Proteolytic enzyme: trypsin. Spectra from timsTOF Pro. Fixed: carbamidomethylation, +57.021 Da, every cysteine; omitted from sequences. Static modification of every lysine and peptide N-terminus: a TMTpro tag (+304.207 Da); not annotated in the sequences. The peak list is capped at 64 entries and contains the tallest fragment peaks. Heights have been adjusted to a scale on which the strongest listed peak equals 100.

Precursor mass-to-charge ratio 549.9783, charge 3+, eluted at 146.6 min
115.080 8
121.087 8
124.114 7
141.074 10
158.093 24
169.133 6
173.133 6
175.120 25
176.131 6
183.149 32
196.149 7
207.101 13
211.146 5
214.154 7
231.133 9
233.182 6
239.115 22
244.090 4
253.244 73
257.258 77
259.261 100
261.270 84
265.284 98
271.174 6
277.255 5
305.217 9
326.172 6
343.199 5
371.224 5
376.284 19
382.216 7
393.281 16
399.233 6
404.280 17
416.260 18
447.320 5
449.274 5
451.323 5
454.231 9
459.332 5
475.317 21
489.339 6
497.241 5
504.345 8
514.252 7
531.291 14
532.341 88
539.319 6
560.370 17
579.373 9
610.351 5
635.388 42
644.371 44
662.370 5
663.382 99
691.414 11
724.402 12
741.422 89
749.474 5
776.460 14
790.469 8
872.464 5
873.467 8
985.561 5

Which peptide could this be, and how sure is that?
VAGMLMPLDQLR
Confidence: near certain

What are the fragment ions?
663.38 b4, 741.42 y6, 532.34 b3, 644.37 y5, 635.39 a4, 175.12 y1, 158.09 y1-NH3, 475.32 b2, 376.28 a1, 416.26 y3, 404.28 b1, 531.29 y4, 776.46 b5, 724.40 y6-NH3, 454.23 int(PLDQ), 504.35 a3, 514.25 y4-NH3, 399.23 y3-NH3, 326.17 int(PLD), 271.17 y2-NH3, 447.32 a2, 985.56 y8, 872.46 y7

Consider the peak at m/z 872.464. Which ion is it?
Ion y7 is the peak at m/z 872.464: the last 7 residues (MPLDQLR), charge 1+.

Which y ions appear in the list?
y1, y3, y4, y5, y6, y7 and y8.